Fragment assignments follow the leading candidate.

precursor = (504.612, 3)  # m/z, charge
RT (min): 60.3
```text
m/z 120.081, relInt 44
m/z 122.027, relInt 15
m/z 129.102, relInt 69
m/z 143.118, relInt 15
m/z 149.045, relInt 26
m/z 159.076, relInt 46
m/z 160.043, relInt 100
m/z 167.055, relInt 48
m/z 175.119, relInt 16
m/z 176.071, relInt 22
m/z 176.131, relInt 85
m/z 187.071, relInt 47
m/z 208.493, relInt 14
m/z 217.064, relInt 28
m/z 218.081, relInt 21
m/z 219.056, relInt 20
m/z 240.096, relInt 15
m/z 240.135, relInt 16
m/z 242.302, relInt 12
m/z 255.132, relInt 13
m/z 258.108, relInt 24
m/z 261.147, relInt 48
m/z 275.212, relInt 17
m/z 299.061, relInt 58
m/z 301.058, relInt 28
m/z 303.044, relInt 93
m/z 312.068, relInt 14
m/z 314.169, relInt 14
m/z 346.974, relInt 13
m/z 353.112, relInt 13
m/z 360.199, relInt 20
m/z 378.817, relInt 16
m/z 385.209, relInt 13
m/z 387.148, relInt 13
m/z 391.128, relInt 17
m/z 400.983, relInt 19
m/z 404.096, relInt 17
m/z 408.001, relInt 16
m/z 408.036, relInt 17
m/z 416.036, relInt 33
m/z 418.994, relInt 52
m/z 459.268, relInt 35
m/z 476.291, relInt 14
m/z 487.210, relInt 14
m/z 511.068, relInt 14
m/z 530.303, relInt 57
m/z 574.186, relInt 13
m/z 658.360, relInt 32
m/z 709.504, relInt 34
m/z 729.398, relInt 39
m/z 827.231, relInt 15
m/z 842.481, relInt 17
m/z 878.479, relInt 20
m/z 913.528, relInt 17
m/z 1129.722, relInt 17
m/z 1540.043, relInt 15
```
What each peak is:
530.303,y5
187.071,b2
159.076,a2
729.398,y7
459.268,y4
658.360,y6
258.108,b3
360.199,y3
913.528,y9
842.481,y8
175.119,y1
240.096,b3-H2O
314.169,int(AEL)
385.209,int(AAEL)
387.148,b4
First choice: DAAELVALAQAVNAR - 99%
Modified residues: none
Calculated mass: 1510.8104 Da
Protein's organism: Homo sapiens
Neutral mass: 1510.814 Da
Termini: one end was not made by the enzyme
Order not shown by the fragments: D1-A2, L5-V6, N13-A14

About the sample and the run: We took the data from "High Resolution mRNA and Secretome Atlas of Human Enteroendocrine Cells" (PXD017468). Material from Homo sapiens was analysed. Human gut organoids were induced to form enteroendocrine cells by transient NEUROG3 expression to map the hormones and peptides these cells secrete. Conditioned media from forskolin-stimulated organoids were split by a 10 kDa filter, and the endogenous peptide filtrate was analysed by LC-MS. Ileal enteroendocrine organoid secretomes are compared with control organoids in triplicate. Recorded for this sample: material: organoid conditioned medium; treatment: forskolin; dose: 10 µM; time: 24 h secretion after 5 days differentiation; extract: 10 kDa filtrate, endogenous peptides. Proteolysis was carried out with trypsin. Mass spectrometer: Q Exactive HF. Fragmentation method: HCD.